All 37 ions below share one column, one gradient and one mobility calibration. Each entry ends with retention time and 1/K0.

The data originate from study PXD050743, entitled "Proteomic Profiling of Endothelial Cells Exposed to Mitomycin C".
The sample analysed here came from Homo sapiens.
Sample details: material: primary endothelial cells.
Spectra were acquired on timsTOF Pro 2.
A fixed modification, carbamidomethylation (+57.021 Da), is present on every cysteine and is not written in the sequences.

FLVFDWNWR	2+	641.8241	60.6	0.932
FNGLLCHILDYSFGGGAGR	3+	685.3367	57.6	0.934
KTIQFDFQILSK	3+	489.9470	45.4	0.757
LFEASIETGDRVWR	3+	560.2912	35.0	0.882
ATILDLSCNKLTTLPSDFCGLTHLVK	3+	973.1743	58.7	1.165
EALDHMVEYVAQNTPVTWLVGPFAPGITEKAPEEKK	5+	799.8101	61.1	0.994
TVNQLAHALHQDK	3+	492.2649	14.0	0.786
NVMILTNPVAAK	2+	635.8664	35.2	0.940
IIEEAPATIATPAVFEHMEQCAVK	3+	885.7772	51.1	1.097
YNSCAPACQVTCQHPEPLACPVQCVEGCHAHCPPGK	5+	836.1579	23.8	1.036
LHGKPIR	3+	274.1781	5.0	0.656
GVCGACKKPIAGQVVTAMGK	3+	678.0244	17.8	0.924
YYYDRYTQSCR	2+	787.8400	12.5	1.030
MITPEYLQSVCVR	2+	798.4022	40.9	1.046
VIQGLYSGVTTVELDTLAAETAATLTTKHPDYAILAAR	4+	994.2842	61.7	1.139
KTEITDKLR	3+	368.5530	8.9	0.698
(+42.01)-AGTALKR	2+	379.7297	8.9	0.744
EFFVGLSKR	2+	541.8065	26.8	0.878
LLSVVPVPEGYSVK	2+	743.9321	45.1	1.027
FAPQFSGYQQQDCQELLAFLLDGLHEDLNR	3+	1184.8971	62.8	1.294
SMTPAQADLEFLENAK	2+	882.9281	47.6	1.096
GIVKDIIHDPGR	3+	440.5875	18.4	0.805
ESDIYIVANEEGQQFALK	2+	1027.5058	45.1	1.161
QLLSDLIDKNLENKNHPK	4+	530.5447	32.9	0.766
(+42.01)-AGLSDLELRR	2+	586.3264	33.0	0.936
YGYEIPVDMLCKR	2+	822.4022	40.7	1.096
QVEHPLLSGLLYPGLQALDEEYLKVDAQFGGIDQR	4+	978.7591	62.0	1.186
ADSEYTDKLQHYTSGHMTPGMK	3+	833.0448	21.7	1.030
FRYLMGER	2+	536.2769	18.9	0.881
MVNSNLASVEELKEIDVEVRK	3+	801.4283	40.3	1.026
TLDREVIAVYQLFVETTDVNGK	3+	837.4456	62.0	1.058
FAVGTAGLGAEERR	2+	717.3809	20.1	1.076
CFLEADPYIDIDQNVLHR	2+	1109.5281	50.5	1.339
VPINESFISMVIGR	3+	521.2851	59.1	0.825
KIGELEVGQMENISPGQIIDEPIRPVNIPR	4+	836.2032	52.8	1.042
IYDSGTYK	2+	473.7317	8.8	0.815
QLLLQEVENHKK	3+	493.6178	19.8	0.784